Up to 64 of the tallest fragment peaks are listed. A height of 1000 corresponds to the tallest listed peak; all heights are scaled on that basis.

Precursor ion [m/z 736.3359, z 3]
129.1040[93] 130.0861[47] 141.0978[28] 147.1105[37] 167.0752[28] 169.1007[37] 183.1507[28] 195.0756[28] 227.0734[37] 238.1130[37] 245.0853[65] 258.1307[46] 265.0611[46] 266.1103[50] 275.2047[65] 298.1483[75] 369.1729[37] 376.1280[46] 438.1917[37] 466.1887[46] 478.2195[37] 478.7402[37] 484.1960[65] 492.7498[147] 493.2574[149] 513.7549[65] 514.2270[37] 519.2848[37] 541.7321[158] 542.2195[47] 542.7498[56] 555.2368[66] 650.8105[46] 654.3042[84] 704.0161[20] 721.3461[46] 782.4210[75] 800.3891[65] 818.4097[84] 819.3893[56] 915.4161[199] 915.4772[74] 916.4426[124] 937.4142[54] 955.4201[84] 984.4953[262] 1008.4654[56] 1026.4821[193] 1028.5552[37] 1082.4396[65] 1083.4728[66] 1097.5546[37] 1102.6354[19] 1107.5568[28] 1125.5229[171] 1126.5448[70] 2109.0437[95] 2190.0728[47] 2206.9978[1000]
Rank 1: EDVKPAEADAVPS[Phospho]PAMEDKK (very likely, 90%)
Mods: phosphorylation on S13 | Share of listed intensity explained: 37% | Backbone bonds with an ion: 8 of 19 | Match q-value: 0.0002
Fragment matches:
129.1040[93] [unknown] 130.0861[47] [y1-NH3] 141.0978[28] [unknown] 147.1105[37] [y1] 167.0752[28] [unknown] 169.1007[37] [unknown] 183.1507[28] [unknown] 195.0756[28] [unknown] 227.0734[37] [unknown] 238.1130[37] [unknown] 245.0853[65] [unknown] 258.1307[46] [unknown] 265.0611[46] [unknown] 266.1103[50] [unknown] 275.2047[65] [y2] 298.1483[75] [unknown] 369.1729[37] [int PAEA] 376.1280[46] [unknown] 438.1917[37] [unknown] 466.1887[46] [unknown] 478.2195[37] [b9²⁺] 478.7402[37] [unknown] 484.1960[65] [y8-H2O²⁺] 492.7498[147] [y9-H3PO4²⁺] 493.2574[149] [unknown] 513.7549[65] [unknown] 514.2270[37] [unknown] 519.2848[37] [y4] 541.7321[158] [y9²⁺] 542.2195[47] [unknown] 542.7498[56] [unknown] 555.2368[66] [int PAEADA] 650.8105[46] [unknown] 654.3042[84] [unknown] 704.0161[20] [unknown] 721.3461[46] [y6] 782.4210[75] [unknown] 800.3891[65] [y7-H2O] 818.4097[84] [y7] 819.3893[56] [y16-H3PO4²⁺] 915.4161[199] [unknown] 915.4772[74] [unknown] 916.4426[124] [unknown] 937.4142[54] [b9-H2O] 955.4201[84] [b9] 984.4953[262] [y9-H3PO4] 1008.4654[56] [b10-H2O] 1026.4821[193] [b10] 1028.5552[37] [unknown] 1082.4396[65] [y9] 1083.4728[66] [unknown] 1097.5546[37] [unknown] 1102.6354[19] [unknown] 1107.5568[28] [unknown] 1125.5229[171] [b11] 1126.5448[70] [unknown] 2109.0437[95] [unknown] 2190.0728[47] [unknown] 2206.9978[1000] [unknown]

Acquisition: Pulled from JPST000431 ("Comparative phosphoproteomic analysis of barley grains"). The study asks how abscisic acid signalling through protein phosphorylation changes during after-ripening, when barley seed dormancy is lost. Phosphoproteomes of embryos from barley grains were compared. The peptides come from proteins digested with trypsin. What were the spectra measured on? TripleTOF 5600.